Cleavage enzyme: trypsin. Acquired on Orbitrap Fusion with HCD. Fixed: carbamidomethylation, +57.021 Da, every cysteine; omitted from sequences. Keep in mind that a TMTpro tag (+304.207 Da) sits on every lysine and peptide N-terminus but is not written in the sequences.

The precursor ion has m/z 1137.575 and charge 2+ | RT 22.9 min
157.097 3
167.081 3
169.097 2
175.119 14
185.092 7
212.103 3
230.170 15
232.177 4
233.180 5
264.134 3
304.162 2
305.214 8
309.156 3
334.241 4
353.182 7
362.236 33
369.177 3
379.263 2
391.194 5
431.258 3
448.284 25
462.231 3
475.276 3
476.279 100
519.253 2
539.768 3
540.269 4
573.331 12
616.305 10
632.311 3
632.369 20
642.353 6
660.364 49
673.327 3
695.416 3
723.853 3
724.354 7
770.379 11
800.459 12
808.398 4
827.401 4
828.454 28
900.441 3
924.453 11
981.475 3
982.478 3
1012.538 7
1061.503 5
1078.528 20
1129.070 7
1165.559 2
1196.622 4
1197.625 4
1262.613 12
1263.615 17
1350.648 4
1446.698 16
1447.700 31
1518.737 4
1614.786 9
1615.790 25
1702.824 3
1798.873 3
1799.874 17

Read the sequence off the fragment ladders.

With a charge of 2+, the precursor at m/z 1137.575 amounts to 2273.135 Da as a neutral molecule.

y ladder as read from the C-terminus, with water plus a proton (19.018) as the base:
y1 175.119: +156.101 = R
y2 304.162: +129.043 = E
y3 391.194: +87.032 = S
y4 462.231: +71.037 = A
y5 519.253: +57.022 = G
y6 616.305: +97.052 = P
y7 673.327: +57.022 = G
y8 770.379: +97.052 = P
y9 827.401: +57.022 = G
y10 924.453: +97.052 = P
y11 981.475: +57.022 = G
y12 1078.528: +97.053 = P
y13 1165.559: +87.031 = S
y14 1262.613: +97.054 = P
y16 1446.698: +184.085 = a gap consistent with P + S
y18 1614.786: +168.088 = a gap consistent with A + P
y20 1798.873: +184.087 = a gap consistent with P + S
Last y ion to whole peptide (MH+): 475.27 = a gap consistent with G + N, after taking off the terminal +304.21

Here is the b series, read from the N-terminus and starting from a proton (1.007):
b1 362.236: +361.229 = G with the terminal +304.21
b2 476.279: +114.043 = N
b3 573.331: +97.052 = P
b4 660.364: +87.033 = S
b6 828.454: +168.090 = a gap consistent with A + P
b8 1012.538: +184.084 = a gap consistent with P + S
b10 1196.622: +184.084 = a gap consistent with P + S

Result: GNPS[168.090 Da][184.084 Da]PSPGPGPGPGASER, incomplete where a mass is shown.

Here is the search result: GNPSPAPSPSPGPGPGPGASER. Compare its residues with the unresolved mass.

PA weighs 168.090, for the gap of 168.090.
PS weighs 184.085, for the gap of 184.084.
Whole peptide: calculated 2273.136 Da, measured 2273.135.

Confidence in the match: near certain, 99%
Fragment ions: 175.119 = y1, 304.162 = y2, 391.194 = y3, 462.231 = y4, 519.253 = y5, 616.305 = y6, 673.327 = y7, 770.379 = y8, 827.401 = y9, 924.453 = y10, 981.475 = y11, 1078.528 = y12, 539.768 = y12^2, 1165.559 = y13, 1262.613 = y14, 1446.698 = y16, 723.853 = y16^2, 1614.786 = y18, 1798.873 = y20, 362.236 = b1, 476.279 = b2, 573.331 = b3, 660.364 = b4, 828.454 = b6, 1012.538 = b8, 1196.622 = b10, 1061.503 = y12-NH3, 642.353 = b4-H2O, 334.241 = a1, 448.284 = a2, 632.369 = a4, 800.459 = a6, 1129.070 = prec-NH3^2, 157.097 = int. PS-CO, 167.081 = int. PS-H2O, 169.097 = int. PA, 185.092 = int. PS, 212.103 = int. NP, 309.156 = int. PGPG, 353.182 = int. PSPA, 369.177 = int. PSPS, 305.214 = cleaved tag, 540.269 = y12^2 iso1, 982.478 = y11 iso1, 1197.625 = b10 iso1, 1263.615 = y14 iso1